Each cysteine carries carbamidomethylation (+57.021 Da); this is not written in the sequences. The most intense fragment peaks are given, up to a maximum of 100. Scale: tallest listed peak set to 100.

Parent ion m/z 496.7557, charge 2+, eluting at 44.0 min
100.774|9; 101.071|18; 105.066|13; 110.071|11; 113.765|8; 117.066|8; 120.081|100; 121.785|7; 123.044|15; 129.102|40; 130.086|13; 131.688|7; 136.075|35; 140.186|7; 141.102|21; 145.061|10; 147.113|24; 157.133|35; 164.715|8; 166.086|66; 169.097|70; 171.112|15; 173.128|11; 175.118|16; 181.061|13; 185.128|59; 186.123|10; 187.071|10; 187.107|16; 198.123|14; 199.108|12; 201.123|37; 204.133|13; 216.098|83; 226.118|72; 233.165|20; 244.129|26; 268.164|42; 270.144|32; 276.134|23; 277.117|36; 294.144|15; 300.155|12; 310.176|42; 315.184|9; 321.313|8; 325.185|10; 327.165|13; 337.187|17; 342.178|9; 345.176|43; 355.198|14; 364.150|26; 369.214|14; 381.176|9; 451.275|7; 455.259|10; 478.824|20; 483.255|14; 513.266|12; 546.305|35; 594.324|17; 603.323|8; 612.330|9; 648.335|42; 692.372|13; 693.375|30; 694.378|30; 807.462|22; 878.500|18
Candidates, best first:
1. GSVTPAVSQF 99%
Molecular formula: C44H69N11O15
Calculated monoisotopic mass: 991.4975 Da
Backbone bonds with an ion: 7 of 9
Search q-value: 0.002
Residues whose order the peaks leave open: G1-S2, P5-A6
Marked peaks: 101.071 = imm. Q; 117.066 = a2; 120.081 = imm. F; 145.061 = b2; 166.086 = y1; 226.118 = b3-H2O; 244.129 = b3; 268.164 = int. PAV; 270.144 = int. TPA; 276.134 = y2-H2O; 277.117 = y2-NH3; 294.144 = y2; 327.165 = b4-H2O; 345.176 = b4; 355.198 = int. PAVS; 364.150 = y3-NH3; 369.214 = int. VTPA; 381.176 = y3; 483.255 = int. PAVSQ; 513.266 = b6; 594.324 = b7-H2O; 612.330 = b7; 648.335 = y6

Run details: Organisms in this study: Homo sapiens and Mycobacterium tuberculosis H37Rv. Recorded for this sample: material: exhaled breath condensate; extract: total protein, trypsin digest. The protease here was trypsin. The mass spectrometer used for acquisition was Q Exactive HF-X.